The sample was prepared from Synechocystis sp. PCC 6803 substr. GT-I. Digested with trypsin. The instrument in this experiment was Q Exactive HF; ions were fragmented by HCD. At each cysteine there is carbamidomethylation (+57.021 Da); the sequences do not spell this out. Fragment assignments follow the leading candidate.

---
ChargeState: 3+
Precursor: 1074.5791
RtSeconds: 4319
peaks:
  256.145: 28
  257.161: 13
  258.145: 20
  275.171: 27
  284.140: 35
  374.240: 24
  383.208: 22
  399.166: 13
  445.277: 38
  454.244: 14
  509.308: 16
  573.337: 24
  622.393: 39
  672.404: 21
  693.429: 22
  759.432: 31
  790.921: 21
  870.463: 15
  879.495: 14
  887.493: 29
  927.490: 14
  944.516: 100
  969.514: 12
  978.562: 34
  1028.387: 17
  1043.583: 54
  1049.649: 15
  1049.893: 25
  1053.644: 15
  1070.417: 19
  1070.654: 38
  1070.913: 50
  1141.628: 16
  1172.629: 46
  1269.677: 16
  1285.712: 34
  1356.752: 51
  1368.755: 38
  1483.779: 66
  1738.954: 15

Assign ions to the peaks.
275.171 y2 +QK | 374.240 y3 +V | 445.277 y4 +A | 573.337 y5 +Q | 672.404 y6 +V | 759.432 y7 +S | 887.493 y8 +Q | 944.516 y9 +G | 1043.583 y10 +V | 1172.629 y11 +E | 1285.712 y12 +L | 1356.752 y13 +A | 1738.954 y16 +PWV | 927.490 y17++ +D | 509.308 b6 | 622.393 b7 +I | 693.429 b8 +A | 879.495 b10 +GE | 978.562 b11 +V | 1141.628 b12 +Y | 1269.677 b13 +Q | 1368.755 b14 +V | 1483.779 b15 +D | 257.161 y2-H2O | 258.145 y2-NH3 | 870.463 y8-NH3 | 256.145 int PW-CO | 284.140 int PW | 383.208 int PWV | 399.166 int DPW | 454.244 int PWVA

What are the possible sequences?
VALGPAIAGEVYQVDPWVALEVGQSVQAVQK
Confidence: 99%
Next best: none

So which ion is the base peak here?
You are looking at y9 at m/z 944.516, which corresponds to the last 9 residues (GQSVQAVQK), charge 1+.

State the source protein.
Purine nucleoside phosphorylase slr1573 (slr1573, P74606), residues 151 to 181.

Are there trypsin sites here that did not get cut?
The peptide contains none.